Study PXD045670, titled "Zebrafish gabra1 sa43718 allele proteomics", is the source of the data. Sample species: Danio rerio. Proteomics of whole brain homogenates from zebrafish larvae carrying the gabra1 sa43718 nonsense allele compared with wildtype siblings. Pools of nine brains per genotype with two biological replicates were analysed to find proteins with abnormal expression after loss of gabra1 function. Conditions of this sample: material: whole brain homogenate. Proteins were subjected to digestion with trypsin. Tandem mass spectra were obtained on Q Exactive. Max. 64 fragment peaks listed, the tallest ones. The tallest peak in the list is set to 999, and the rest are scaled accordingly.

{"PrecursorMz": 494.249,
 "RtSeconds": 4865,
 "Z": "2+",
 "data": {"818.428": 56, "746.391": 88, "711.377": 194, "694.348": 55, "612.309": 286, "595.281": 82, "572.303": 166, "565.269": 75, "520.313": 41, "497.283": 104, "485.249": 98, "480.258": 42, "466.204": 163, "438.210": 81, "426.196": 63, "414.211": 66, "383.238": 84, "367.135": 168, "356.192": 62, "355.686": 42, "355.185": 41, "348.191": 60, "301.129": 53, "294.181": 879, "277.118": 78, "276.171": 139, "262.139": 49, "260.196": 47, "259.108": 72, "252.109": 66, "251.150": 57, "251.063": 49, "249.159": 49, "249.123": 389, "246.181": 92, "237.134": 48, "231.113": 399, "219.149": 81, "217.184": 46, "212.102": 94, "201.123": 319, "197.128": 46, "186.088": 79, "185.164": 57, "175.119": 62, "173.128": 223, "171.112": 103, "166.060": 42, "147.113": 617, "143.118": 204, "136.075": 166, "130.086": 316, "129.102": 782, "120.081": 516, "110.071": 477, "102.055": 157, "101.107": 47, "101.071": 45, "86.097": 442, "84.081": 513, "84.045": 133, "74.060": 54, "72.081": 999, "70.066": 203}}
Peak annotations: {"imm(V)": 72.081, "y1-H2O": 129.102, "y1": 147.113, "imm(F)": 120.081, "imm(K-NH3)": 84.081, "imm(H)": 110.071, "a2": 249.123, "y1-NH3": 130.086, "y5": 612.309, "y6": 711.377, "DNH internal": 367.135, "VDNH internal": 466.204, "a1": 102.055, "imm(E-H2O)": 84.045, "y4": 497.283, "y2": 246.181, "y3": 383.238, "y5-NH3": 595.281, "b2": 277.118, "b2-H2O": 259.108, "NH internal": 252.109, "y6^2": 356.192, "a3": 348.191, "y6-NH3": 694.348, "HV internal": 237.134, "imm(K)": 101.107, "y4-NH3": 480.258}
Peptide: EFVDNHVK - 0.99
Modified residues: none; Molecular formula: C44H66N12O14; Monoisotopic mass: 986.4821 Da; Matched intensity: 58%; Cleavages seen: 6 of 7; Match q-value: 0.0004; From protein: Thioredoxin domain-containing protein 5 (txndc5, F1R184); Location: 257-264; Organism: Danio rerio; Precursor neutral mass: 986.483 Da; Order not shown by the fragments: E1-F2